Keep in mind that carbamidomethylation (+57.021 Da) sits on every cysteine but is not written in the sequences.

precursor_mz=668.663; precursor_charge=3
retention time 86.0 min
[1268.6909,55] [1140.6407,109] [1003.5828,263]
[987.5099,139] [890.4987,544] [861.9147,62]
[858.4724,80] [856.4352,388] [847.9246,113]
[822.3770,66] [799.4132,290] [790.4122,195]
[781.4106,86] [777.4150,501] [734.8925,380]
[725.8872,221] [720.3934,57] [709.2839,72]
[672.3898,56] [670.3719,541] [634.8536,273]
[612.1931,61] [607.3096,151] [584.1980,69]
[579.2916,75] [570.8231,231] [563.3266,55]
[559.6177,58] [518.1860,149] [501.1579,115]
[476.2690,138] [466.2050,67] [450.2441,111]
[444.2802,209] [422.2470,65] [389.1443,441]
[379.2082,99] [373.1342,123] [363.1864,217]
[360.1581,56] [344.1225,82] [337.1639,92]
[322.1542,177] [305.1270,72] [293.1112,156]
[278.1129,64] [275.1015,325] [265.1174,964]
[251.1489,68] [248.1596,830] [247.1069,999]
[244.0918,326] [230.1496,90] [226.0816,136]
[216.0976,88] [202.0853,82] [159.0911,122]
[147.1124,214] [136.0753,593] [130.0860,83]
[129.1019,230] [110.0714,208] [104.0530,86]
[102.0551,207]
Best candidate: EYNEEAGAHIIGLMLDTK, 0.99
Modified residues: none
Chemical formula: C87H138N22O30S
Residues whose order the peaks leave open: E1-Y2, G7-A8
Annotation:
102.0551  a1
104.0530  imm M
110.0714  imm H
129.1019  y1-H2O
130.0860  y1-NH3
136.0753  imm Y
147.1124  y1
216.0976  internal NE-CO
226.0816  internal NE-H2O
230.1496  y2-H2O
244.0918  internal NE
248.1596  y2
251.1489  internal HI
265.1174  a2
275.1015  b2-H2O
278.1129  internal YN
293.1112  b2
360.1581  internal MLD
363.1864  y3
373.1342  internal NEE
379.2082  internal GAHI
389.1443  b3-H2O
476.2690  y4
518.1860  b4-H2O
570.8231  y10^2+
607.3096  y5
634.8536  y12^2+
670.3719  y13^2+
720.3934  y6
725.8872  y14-H2O^2+
734.8925  y14^2+
777.4150  y7
790.4122  y15-H2O^2+
799.4132  y15^2+
847.9246  y16-NH3^2+
856.4352  y16^2+
890.4987  y8
1003.5828  y9
1140.6407  y10
1268.6909  y12

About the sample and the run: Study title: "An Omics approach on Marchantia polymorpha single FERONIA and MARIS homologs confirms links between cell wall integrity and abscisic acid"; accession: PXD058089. Sample origin: Marchantia polymorpha. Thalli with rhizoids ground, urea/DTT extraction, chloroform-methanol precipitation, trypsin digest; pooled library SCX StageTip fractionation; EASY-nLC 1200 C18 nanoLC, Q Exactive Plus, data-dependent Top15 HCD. Recorded for this sample: run type: fraction series; material: thallus with rhizoids; pooled conditions: Tak-1, Tak-2, Mpfer-1, Mpmri-1; extract: strong cation exchange fractionation; fraction: SCX fraction 8. Proteins were digested with trypsin. Peptides were fragmented with HCD and the spectra were recorded on Q Exactive Plus.